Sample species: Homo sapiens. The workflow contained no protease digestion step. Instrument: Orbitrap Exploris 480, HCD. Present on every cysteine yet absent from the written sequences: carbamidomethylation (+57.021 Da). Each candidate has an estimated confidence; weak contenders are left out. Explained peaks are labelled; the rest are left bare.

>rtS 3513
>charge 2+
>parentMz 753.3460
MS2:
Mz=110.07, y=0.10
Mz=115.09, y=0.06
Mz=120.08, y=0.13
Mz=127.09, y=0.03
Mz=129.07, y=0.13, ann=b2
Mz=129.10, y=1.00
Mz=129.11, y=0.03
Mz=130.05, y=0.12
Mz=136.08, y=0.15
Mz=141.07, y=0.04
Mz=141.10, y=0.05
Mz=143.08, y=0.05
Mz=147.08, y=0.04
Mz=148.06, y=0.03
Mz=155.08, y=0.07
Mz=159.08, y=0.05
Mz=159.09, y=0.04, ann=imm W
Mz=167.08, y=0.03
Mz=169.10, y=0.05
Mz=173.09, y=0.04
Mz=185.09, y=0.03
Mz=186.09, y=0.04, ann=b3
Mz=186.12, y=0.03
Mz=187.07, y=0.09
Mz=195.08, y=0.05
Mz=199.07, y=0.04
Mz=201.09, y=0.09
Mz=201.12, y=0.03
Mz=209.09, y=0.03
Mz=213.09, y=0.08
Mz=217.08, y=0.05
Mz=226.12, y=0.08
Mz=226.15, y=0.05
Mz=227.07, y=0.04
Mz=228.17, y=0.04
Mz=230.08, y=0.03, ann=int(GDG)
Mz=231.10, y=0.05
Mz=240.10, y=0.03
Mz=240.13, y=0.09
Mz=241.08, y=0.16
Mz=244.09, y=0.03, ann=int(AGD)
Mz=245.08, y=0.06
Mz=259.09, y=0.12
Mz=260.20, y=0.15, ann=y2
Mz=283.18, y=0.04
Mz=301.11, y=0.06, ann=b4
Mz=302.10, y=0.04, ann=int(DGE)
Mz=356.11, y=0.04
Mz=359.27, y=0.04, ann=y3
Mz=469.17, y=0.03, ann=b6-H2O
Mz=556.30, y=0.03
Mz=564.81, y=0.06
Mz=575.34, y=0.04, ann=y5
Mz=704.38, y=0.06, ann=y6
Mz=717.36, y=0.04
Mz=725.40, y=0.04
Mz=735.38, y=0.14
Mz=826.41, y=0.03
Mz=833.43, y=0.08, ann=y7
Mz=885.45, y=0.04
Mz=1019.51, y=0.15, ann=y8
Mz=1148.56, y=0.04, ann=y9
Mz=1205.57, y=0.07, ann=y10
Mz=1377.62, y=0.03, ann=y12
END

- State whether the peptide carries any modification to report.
  No, none to report.

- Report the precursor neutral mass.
  The m/z less the proton mass (1.00728), all multiplied by 2, is 1504.677 Da.

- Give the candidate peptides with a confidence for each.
  GAGDGEWEESEVKL
Assignment confidence: 99%